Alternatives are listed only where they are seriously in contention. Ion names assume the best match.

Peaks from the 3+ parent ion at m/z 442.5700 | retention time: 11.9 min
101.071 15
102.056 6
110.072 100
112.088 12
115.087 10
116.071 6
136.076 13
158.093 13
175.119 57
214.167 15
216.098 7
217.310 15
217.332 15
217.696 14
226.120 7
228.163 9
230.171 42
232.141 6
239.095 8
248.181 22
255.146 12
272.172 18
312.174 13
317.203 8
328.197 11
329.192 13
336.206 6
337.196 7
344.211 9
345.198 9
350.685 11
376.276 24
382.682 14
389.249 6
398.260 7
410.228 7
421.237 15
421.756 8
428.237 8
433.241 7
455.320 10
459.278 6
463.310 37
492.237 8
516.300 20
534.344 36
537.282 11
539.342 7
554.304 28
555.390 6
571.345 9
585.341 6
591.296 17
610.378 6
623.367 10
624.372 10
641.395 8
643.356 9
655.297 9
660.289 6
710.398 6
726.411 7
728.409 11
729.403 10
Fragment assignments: y1+ +K[TMT6plex] (376.276), y2+ +S (463.310), y3+ +A (534.344), y4++ +H (336.206), b1+ +[TMT6plex]-D (345.198), b2+ +M[Oxidation] (492.237), b3+ +Y (655.297), b2-CH4SO+ (428.237), b3-CH4SO+ (591.296), a1+ (317.203), p-CH4SO+++ (421.237), Imm-H (110.072), Imm-Y (136.076), intact tag (230.171)
Suggested sequence: [TMT6plex]-DM[Oxidation]YHASK[TMT6plex]
Estimated confidence: near certain, 99%
PTMs: a TMT 6/10/11-plex tag on the N-terminus, oxidation on M2 and a TMT 6/10/11-plex tag on K7
Monoisotopic mass: 1324.6851 Da
Share of listed intensity explained: 37%

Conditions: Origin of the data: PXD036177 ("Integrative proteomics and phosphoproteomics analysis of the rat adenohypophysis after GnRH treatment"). The biological source of the sample is Rattus norvegicus. Sample details: material: adenohypophysis; multiplexed conditions: negative control and GnRH (gonadorelin) treated. Cleaved with trypsin. MS instrument: Q Exactive HF | fragmentation: HCD.